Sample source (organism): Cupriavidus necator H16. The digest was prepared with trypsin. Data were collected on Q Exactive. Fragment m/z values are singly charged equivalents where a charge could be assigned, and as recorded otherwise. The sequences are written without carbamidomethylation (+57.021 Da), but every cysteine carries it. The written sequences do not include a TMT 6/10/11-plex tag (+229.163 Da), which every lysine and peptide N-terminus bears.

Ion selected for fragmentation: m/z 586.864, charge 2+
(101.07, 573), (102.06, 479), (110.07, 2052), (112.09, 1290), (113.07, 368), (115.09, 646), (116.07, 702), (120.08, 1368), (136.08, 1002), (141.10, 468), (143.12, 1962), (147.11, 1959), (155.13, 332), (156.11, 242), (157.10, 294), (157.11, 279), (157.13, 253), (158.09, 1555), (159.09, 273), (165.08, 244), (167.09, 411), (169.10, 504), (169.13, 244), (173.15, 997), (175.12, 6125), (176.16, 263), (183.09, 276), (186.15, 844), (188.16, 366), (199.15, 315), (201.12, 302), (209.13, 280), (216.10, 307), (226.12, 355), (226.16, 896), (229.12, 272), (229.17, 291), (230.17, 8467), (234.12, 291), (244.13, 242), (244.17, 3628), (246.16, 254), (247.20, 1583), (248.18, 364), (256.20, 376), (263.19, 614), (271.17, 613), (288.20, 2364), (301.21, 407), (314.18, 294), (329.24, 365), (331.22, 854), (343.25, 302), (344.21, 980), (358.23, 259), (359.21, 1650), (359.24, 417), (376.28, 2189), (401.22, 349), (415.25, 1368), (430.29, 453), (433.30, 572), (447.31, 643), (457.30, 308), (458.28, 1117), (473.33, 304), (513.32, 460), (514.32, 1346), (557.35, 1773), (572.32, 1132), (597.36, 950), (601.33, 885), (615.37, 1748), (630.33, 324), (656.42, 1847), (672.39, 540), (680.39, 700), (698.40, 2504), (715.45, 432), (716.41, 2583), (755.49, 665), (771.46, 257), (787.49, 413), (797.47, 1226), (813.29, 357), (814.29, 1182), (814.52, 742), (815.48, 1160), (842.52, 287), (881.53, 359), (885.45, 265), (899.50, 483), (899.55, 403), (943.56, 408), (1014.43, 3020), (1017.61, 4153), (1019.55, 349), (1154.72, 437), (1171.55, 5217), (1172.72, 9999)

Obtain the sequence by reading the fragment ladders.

Precursor record: m/z 586.864 | charge 2+ | neutral mass 1171.713 Da.

The y series is read from the C-terminus and starts from water plus a proton (19.018):
y1 175.12: +156.10 = R
y ion 715.45: +540.33 = residues not identified by this step
y ion 814.52: +99.07 = V
Gap between the last y ion and the whole peptide (MH+): 358.20 = E with the terminal +229.16

The b series is read from the N-terminus and starts from a proton (1.007):
b1 359.21: +358.20 = E with the terminal +229.16
b2 458.28: +99.07 = V
b3 557.35: +99.07 = V
b4 656.42: +99.07 = V
b5 755.49: +99.07 = V
b6 842.52: +87.03 = S
b7 899.55: +57.03 = G
Delta mass, final b ion to full peptide (MH+ minus water): 255.16 = perhaps R + V (order unknown)

b 899.55 plus y 175.12 differs from the neutral mass plus two protons by 99.06 = V

The peptide that matches is EVVVVSGVR, with a calculated mass of 1171.713 Da.

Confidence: 0.99
Matched peaks: 102.06 imm(E), 112.09 imm(R-NH3), 157.11 y1-H2O, 158.09 y1-NH3, 175.12 y1, 230.17 intact tag, 314.18 y3-NH3, 331.22 a1, 358.23 y7 2+, 359.21 b1, 401.22 y4-NH3, 430.29 a2, 458.28 b2, 557.35 b3, 656.42 b4, 715.45 y7, 755.49 b5, 814.52 y8, 842.52 b6, 881.53 b7-H2O, 899.55 b7, 1172.72 precursor